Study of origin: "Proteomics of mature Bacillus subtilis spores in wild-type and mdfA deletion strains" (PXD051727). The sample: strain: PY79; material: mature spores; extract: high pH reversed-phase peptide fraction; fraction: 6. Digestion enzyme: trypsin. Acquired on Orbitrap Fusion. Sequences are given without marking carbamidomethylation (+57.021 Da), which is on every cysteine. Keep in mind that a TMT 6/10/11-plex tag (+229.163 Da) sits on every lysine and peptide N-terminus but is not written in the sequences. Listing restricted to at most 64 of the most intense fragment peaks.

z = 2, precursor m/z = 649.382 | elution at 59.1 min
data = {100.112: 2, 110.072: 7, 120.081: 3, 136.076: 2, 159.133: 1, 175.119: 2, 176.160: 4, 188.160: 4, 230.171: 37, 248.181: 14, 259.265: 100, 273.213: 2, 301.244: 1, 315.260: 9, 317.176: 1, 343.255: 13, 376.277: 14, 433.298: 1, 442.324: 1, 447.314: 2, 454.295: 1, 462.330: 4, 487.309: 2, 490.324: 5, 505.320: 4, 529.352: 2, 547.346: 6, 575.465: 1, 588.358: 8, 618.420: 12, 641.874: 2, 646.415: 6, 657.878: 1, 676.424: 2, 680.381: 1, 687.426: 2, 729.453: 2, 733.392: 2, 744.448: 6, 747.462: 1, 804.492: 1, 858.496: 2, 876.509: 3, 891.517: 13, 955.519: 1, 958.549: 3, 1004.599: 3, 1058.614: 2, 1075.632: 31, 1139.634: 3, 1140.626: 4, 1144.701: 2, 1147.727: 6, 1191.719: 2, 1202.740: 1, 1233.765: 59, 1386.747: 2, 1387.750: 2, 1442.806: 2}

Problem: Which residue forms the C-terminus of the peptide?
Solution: K = lysine.

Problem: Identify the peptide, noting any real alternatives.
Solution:
- LFGVM(+15.99)EK 0.99

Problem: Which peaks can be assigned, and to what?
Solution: F immonium 120.081; cleaved tag 230.171; a1 315.260; b1 343.255; y1 376.277; a2 462.330; y2-H2O 487.309; b2 490.324; y2 505.320; b3 547.346; y3-CH4SO 588.358; a4 618.420; b4 646.415; y4-CH4SO 687.426; b5-CH4SO 729.453; y5-CH4SO 744.448; b6-CH4SO 858.496; y6-CH4SO 891.517; y6 955.519

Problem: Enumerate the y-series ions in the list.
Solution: y1, y2 and y6.

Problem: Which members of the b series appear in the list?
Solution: b1, b2, b3 and b4.

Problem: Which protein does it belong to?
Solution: Osmoregulated proline transporter OpuE (opuE, O06493), residues 480 to 486.